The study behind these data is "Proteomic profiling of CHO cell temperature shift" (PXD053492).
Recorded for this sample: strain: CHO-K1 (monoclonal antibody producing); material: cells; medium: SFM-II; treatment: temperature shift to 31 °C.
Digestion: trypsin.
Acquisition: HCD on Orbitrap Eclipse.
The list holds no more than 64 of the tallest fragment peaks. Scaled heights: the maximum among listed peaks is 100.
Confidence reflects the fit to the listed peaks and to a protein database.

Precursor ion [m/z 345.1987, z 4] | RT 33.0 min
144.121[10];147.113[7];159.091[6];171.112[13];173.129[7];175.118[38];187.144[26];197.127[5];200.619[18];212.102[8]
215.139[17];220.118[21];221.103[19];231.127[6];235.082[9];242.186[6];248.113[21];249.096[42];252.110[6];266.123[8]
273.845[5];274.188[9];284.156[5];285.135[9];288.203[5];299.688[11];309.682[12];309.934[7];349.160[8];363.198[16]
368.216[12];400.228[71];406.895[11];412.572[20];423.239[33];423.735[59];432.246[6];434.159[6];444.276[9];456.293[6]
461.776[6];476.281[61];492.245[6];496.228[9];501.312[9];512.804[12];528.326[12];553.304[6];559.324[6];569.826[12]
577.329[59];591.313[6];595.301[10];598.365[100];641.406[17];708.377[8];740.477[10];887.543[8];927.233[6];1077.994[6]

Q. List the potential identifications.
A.
#1 AAPNHFVLKPQR, probability 99%

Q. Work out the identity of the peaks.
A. y3 at 400.228; y1 at 175.118; y10^3+ at 412.572; y3^2+ at 200.619; y5 at 641.406; y10^4+ at 309.682; y9^2+ at 569.826; y4 at 528.326; y8^2+ at 512.804; internal PNHFV at 595.301; y6 at 740.477; y7^2+ at 444.276; internal PNHF at 496.228; y7 at 887.543; internal PNH at 349.160; internal PNHFVL at 708.377; y10^4+ isotope at 309.934